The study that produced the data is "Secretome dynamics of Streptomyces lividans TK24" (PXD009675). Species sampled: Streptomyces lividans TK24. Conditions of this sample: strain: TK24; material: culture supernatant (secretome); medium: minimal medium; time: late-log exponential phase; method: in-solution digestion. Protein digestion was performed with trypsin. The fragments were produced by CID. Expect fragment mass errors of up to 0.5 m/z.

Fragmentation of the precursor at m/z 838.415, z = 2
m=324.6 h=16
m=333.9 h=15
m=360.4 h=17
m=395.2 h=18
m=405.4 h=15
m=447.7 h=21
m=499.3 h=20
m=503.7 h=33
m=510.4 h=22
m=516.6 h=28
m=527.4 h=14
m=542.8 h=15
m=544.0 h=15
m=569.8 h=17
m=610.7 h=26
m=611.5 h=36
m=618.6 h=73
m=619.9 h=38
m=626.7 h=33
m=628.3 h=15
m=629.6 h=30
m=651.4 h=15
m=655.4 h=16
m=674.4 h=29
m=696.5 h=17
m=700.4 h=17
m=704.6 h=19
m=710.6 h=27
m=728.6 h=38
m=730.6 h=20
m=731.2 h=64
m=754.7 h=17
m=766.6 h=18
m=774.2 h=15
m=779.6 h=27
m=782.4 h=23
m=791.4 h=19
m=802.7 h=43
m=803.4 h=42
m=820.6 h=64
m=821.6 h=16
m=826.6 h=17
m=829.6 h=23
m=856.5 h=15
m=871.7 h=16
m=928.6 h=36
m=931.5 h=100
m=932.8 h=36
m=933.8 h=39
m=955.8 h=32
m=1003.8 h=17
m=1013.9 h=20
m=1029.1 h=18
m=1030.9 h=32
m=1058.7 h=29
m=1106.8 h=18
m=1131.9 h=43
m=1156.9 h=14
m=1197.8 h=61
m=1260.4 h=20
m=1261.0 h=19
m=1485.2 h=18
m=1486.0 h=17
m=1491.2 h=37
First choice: QGTEETVEAIDSAAVR (0.99)
Modified residues: none
Elemental formula: C68H114N20O29
Matched intensity: 31%
Bonds covered: 8 of 15
Species: Streptomyces lividans
Neutral mass: 1674.815 Da
Residues the ladder does not order: Q1-G2, T3-E4, A9-I10, S12-R16
Fragment matches:
* 503.7 = y5
* 527.4 = b5-H2O
* 618.6 = y6
* 628.3 = b6-H2O
* 629.6 = b6-NH3
* 728.6 = b7-NH3
* 802.7 = y8
* 829.6 = precursor-H2O²⁺
* 931.5 = y9
* 1030.9 = y10
* 1058.7 = b10
* 1131.9 = y11
* 1156.9 = b11-NH3
* 1261.0 = y12
* 1491.2 = y14